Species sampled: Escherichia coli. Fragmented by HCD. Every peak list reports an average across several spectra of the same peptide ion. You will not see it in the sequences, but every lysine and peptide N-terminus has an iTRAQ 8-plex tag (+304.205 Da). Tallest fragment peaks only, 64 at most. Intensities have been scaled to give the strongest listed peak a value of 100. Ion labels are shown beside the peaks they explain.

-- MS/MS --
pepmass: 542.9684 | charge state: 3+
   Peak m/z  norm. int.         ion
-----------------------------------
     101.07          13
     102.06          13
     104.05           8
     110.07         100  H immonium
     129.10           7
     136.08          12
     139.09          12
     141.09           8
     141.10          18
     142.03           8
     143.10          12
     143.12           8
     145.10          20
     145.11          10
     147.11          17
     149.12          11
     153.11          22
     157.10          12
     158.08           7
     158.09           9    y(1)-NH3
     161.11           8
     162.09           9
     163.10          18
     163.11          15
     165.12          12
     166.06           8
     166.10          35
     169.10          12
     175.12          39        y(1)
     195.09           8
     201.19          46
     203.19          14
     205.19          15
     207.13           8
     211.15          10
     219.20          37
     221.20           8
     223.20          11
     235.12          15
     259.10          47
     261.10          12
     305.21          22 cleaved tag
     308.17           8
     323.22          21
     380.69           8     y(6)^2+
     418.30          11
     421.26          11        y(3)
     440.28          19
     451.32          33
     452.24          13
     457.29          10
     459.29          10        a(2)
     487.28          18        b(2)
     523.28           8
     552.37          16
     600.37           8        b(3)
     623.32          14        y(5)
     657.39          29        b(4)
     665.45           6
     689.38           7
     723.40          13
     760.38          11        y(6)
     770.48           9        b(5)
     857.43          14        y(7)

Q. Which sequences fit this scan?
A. E(-18.01)ALGLPHSDVFR
Reliability: 99%

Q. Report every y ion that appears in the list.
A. y1, y3, y5, y6 and y7.